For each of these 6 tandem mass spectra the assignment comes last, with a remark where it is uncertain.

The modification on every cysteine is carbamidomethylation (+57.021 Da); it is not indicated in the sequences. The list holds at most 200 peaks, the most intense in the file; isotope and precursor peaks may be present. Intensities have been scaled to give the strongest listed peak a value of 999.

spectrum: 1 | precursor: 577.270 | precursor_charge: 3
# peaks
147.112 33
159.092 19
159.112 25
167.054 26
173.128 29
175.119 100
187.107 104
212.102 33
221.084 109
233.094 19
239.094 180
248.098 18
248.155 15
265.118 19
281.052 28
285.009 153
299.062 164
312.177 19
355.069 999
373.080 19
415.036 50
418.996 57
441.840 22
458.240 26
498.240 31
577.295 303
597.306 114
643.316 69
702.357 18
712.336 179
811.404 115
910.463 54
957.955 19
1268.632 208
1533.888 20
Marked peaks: y1 (175.12); y2 (312.18); y4 (498.24); y5 (597.31); y6 (712.34); y7 (811.40); y12 (1268.63); b2 (187.11); a2 (159.11); PGG internal (212.10); PGGFV internal (458.24)
Assignment: VSDCPGGFVVDVGEHR
Certainty: near certain, 99%
PTMs: only the fixed ones | Explained intensity: 28% | Species: Caenorhabditis elegans | Observed mass: 1728.788 Da

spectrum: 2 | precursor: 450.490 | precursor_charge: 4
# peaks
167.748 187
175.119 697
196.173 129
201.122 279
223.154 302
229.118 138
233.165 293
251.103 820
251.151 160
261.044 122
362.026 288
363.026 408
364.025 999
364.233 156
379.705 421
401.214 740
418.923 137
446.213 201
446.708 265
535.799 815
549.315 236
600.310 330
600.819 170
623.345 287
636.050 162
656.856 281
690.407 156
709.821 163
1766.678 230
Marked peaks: y1 (175.12); y3 (401.21); b2 (251.15); b3 (364.23); b5 (549.32); y7-H2O^2+ (446.21); y7-NH3^2+ (446.71); a2 (223.15)
Assignment: HIIQGLDIQGWHPER
Certainty: very likely, 90%
PTMs: none | Explained intensity: 29% | Species: Caenorhabditis elegans | Observed mass: 1797.931 Da

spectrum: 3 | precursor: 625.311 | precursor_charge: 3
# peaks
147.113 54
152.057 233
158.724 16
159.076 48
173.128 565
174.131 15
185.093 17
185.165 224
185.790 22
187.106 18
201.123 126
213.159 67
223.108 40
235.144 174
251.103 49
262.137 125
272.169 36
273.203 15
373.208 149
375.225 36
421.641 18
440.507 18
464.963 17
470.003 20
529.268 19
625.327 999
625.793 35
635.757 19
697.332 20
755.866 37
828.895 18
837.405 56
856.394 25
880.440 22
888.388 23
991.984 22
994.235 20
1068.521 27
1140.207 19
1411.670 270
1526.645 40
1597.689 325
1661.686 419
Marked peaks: y1 (147.11); y3 (373.21); y3^2+ (187.11); y7 (880.44); y9 (1068.52); y13 (1411.67); y14^2+ (755.87); y15^2+ (837.41); b2 (201.12); y13-H2O^2+ (697.33); y15-NH3^2+ (828.90); a2 (173.13); a2 isotope (174.13)
Assignment: SIYVGTGQSTYESKPEK
Certainty: very likely, 90%
PTMs: none | Explained intensity: 31% | Species: Caenorhabditis elegans | Observed mass: 1872.911 Da

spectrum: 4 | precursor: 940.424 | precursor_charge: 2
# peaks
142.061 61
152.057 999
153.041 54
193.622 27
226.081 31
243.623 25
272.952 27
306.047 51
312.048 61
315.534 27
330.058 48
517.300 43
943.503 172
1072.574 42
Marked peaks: y4 (517.30); y8 (943.50)
Assignment: SAGESSSDSEPDTIEQLK
Certainty: toss-up, 60%
Observed mass: 1878.833 Da

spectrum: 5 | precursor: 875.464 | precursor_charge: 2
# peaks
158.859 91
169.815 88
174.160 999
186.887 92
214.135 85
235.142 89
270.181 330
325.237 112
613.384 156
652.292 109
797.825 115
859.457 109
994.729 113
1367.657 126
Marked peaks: y6 (652.29); y13 (1367.66); b3 (270.18)
Assignment: VGILANNGVLFAESAM[Oxidation]K
Certainty: toss-up, 60%
Observed mass: 1748.913 Da

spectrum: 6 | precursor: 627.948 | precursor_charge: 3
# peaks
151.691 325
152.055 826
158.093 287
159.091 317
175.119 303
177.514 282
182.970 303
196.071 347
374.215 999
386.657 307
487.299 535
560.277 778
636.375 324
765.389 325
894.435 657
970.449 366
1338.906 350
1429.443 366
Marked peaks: y1 (175.12); y3 (374.22); y4 (487.30); y6 (765.39); y7 (894.44); y1-NH3 (158.09)
Assignment: ADQIEACEAEDYLAQR
Certainty: very likely, 90%
PTMs: only the fixed ones | Explained intensity: 39% | Species: Caenorhabditis elegans | Observed mass: 1880.822 Da

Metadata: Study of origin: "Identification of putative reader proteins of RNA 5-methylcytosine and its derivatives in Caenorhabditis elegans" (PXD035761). The sample comes from Caenorhabditis elegans. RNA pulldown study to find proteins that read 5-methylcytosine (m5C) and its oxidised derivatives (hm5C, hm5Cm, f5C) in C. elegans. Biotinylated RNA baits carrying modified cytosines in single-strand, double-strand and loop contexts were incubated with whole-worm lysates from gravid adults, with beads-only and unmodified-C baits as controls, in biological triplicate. Protease: trypsin. The instrument used was Q Exactive. These are deconvoluted peaks, so an ion of higher charge, the precursor included, can appear at its 1+ m/z.